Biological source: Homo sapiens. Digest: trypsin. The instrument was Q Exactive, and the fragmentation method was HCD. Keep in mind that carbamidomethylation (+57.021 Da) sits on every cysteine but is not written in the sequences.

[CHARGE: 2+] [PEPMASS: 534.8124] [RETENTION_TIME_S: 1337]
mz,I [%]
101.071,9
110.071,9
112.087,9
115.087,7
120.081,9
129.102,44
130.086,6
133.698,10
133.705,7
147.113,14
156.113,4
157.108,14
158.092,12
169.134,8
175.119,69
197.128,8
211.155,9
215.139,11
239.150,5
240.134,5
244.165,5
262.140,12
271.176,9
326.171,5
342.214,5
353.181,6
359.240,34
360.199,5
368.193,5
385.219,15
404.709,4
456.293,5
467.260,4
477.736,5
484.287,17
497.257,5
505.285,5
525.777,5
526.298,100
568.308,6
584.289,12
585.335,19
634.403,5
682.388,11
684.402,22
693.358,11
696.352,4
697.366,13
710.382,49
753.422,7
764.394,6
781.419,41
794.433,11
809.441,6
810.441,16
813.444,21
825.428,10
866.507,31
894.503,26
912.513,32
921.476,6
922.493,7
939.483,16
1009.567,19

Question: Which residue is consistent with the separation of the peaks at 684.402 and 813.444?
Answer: The gap amounts to 129.042; the matching residue is glutamate (E) at residue mass 129.043.

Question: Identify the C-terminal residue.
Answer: Arginine (R)

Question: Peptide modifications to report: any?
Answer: No, none.

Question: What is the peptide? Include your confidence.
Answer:
* RVEVPEALR [0.99]

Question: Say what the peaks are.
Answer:
y_1 +R	175.119
y_3 +AL	359.240
y_5 +PE	585.335
y_6 +V	684.402
y_7 +E	813.444
y_8 +V	912.513
b_3 +RVE	385.219
b_4 +V	484.287
b_6 +PE	710.382
b_7 +A	781.419
b_8 +L	894.503
y_1-H2O	157.108
y_1-NH3	158.092
y_2-NH3	271.176
y_3-NH3	342.214
y_5-NH3	568.308
b_2-NH3	239.150
b_3-NH3	368.193
b_4-NH3	467.260
b_6-NH3	693.358
b_7-NH3	764.394
a_4	456.293
a_6	682.388
a_7	753.422
a_8	866.507
prec-NH3^2	526.298
internal-VP-CO	169.134
internal-VP	197.128
internal-EVP	326.171
immonium R-NH3	112.087